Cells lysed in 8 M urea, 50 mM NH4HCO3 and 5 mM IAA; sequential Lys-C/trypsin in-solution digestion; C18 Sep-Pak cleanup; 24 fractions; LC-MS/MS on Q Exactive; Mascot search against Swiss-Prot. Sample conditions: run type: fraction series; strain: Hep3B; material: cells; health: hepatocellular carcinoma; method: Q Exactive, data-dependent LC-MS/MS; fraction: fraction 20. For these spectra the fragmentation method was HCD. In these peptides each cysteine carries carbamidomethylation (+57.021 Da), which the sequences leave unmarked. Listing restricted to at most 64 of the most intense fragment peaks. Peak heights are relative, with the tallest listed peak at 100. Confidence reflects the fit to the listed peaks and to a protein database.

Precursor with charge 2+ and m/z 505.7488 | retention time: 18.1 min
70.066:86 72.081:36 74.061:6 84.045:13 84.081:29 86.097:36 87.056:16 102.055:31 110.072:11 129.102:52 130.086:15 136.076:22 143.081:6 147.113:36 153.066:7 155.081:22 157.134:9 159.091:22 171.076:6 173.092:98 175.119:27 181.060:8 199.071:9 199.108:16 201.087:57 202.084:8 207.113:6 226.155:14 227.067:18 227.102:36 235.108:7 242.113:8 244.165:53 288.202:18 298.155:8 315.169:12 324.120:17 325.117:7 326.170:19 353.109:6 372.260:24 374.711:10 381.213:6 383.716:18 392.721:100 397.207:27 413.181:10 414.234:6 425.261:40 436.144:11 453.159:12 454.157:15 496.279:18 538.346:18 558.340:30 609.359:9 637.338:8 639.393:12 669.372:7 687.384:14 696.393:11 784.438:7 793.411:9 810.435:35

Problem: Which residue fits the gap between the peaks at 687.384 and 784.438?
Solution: The spacing comes out at 97.054. That corresponds to proline (P), residue mass 97.053.

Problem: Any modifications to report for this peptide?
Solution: Yes, this peptide has cyclisation to pyroglutamate on the N-terminus.

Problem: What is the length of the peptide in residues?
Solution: It contains 8 residues.

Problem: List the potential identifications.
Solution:
#1 (pyro)-QDPEWKPK [99%]

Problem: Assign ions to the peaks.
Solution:
147.113	y1 +K
244.165	y2 +P
372.260	y3 +K
558.340	y4 +W
687.384	y5 +E
784.438	y6 +P
392.721	y6 2+
227.067	b2 +(pyro)-QD
324.120	b3 +P
453.159	b4 +E
129.102	y1-H2O
130.086	y1-NH3
226.155	y2-H2O
669.372	y5-H2O
383.716	y6-H2O 2+
84.045	a1
199.071	a2
413.181	int. PEW
70.066	imm(P)
84.081	imm(K-NH3)
102.055	imm(E)
159.091	imm(W)

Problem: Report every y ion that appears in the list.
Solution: y1, y2, y3, y4, y5 and y6.